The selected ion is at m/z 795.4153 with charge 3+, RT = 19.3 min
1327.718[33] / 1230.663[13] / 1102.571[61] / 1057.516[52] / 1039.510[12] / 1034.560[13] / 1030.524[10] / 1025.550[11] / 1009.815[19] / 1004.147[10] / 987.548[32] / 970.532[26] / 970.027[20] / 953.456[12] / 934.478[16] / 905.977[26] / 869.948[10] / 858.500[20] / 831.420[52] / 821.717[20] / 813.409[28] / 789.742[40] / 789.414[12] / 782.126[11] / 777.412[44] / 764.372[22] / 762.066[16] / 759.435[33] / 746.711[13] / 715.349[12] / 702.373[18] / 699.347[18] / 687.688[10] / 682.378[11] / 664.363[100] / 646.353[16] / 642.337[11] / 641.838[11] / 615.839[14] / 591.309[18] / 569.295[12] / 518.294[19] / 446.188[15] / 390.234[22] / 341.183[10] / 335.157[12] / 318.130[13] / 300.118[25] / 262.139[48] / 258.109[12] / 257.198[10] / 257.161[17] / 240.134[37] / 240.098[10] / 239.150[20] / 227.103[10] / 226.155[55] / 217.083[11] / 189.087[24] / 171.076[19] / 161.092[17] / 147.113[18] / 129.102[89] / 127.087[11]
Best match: TSEQKKEPEPKDEVLQQKDK
Estimated confidence: firm, 99%
Not ruled out: n/a
Theoretical neutral mass: 2383.2231 Da | Mass error: +0.4 ppm | Protein: Microtubule-associated protein 1A (MAP1A, P78559) | Protein's organism: Homo sapiens
Identified fragments: 129.102 is y1-H2O+, 147.113 is y1+, 161.092 is a2+, 171.076 is b2-H2O+, 189.087 is b2+, 217.083 is internal-SE, 226.155 is internal-PK, 227.103 is internal-EP, 240.098 is internal-EQ-H2O, 257.161 is internal-QK, 257.198 is internal-KK, 258.109 is internal-EQ, 262.139 is y2+, 300.118 is b3-H2O+, 318.130 is b3+, 341.183 is internal-PKD, 390.234 is y3+, 446.188 is b4+, 518.294 is y4+, 569.295 is internal-PKDEV, 615.839 is y10++, 641.838 is b11++, 642.337 is b11++ isotope, 646.353 is y5+, 664.363 is y11++, 682.378 is internal-PKDEVL, 699.347 is b12++, 702.373 is b6+, 759.435 is y6+, 777.412 is y13++, 789.414 is precursor-H2O+++, 789.742 is precursor-NH3+++, 813.409 is b14++, 831.420 is b7+, 858.500 is y7+, 869.948 is b15++, 905.977 is y15++, 970.027 is y16++, 970.532 is y16++ isotope, 987.548 is y8+, 1025.550 is y17-NH3++, 1039.510 is b9-H2O+, 1057.516 is b9+, 1102.571 is y9+, 1230.663 is y10+, 1327.718 is y11+

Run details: The sample derives from Homo sapiens. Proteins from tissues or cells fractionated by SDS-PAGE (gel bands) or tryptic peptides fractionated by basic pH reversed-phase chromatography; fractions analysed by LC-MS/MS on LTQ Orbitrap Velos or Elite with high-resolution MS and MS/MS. Sample details: clinical group: histologically normal; time: adult; material: frontal cortex; extract: basic reversed-phase peptide fractionation; method: basic reversed-phase fractionation, LTQ Orbitrap Elite; fraction: 03. Protease: trypsin. The spectra were recorded with HCD fragmentation.